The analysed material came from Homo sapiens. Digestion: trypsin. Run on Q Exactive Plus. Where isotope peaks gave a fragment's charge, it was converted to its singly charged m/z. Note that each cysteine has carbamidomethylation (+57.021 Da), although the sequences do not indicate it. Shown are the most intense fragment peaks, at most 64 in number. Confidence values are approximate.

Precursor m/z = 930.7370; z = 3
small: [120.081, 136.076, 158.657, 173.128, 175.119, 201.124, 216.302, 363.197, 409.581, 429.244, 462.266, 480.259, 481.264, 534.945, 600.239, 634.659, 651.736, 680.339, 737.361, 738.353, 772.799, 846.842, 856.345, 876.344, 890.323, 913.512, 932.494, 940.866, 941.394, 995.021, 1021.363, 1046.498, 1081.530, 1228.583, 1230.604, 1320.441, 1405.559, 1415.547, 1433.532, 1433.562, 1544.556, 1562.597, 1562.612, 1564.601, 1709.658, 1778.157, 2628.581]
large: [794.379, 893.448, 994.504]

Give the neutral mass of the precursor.
2789.189 Da, the result of (m/z minus 1.00728) times 3.

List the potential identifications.
ESGYCTGHEPDSLEFSTVGGW(diox)VSTR
Certainty: 0.90

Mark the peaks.
Imm-F = 120.081, Imm-Y = 136.076, SL-CO internal = 173.128, y1 = 175.119, SL internal = 201.124, y3 = 363.197, y4 = 462.266, b12-H2O^2+ = 651.736, y5 = 680.339, y6 = 737.361, b14-H2O^2+ = 772.799, y7 = 794.379, y8 = 893.448, y9 = 994.504, b9 = 1021.363, y10 = 1081.530, y11 = 1228.583, b13-H2O = 1415.547, b13 = 1433.562, b14 = 1562.612, b15 = 1709.658

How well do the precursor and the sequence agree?
m/z (calc) = 930.7364; error = +0.6 ppm.

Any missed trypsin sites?
Zero missed sites.

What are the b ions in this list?
b9, b13, b14 and b15.

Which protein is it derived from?
Alkyldihydroxyacetonephosphate synthase, peroxisomal (AGPS, O00116), residues 293 to 317.